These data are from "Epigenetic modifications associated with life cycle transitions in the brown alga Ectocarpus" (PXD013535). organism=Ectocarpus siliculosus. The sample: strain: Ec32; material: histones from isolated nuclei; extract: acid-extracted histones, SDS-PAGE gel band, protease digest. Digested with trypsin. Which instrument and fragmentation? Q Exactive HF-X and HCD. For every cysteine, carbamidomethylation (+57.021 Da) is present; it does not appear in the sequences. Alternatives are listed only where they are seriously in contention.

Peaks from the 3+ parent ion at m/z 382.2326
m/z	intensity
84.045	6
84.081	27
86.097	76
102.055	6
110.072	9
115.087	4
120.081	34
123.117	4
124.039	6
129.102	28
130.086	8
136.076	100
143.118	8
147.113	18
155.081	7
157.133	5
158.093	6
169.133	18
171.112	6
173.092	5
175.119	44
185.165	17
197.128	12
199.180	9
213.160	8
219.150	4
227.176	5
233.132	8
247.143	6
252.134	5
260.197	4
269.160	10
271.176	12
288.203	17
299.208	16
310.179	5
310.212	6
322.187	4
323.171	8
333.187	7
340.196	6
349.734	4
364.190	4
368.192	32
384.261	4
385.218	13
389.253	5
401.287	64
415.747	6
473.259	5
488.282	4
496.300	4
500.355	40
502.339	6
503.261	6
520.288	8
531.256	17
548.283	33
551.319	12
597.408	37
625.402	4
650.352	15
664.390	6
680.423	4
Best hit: KAANYPVLIR
Confidence: 99%
Also possible: none close
Modifications: none | Error: -0.4 ppm | Cleavages seen: 7 of 9 | Protein match: Photosystem I reaction center subunit IV (psaE, D1J723) | Location: 30-39 | Measured neutral mass: 1143.676 Da
Fragment assignments:
m/z 175.119: y1 +R
m/z 288.203: y2 +I
m/z 401.287: y3 +L
m/z 500.355: y4 +V
m/z 597.408: y5 +P
m/z 299.208: y5++
m/z 271.176: b3 +KAA
m/z 385.218: b4 +N
m/z 548.283: b5 +Y
m/z 323.171: b6++ +P
m/z 158.093: y1-NH3
m/z 384.261: y3-NH3
m/z 368.192: b4-NH3
m/z 531.256: b5-NH3
m/z 364.190: b7-NH3++
m/z 520.288: a5
m/z 169.133: internal-PV-CO
m/z 185.165: internal-VL-CO
m/z 197.128: internal-PV
m/z 199.180: internal-LI-CO
m/z 213.160: internal-VL
m/z 227.176: internal-LI
m/z 310.212: internal-PVL
m/z 84.081: imm. K-NH3
m/z 86.097: imm. L/I
m/z 136.076: imm. Y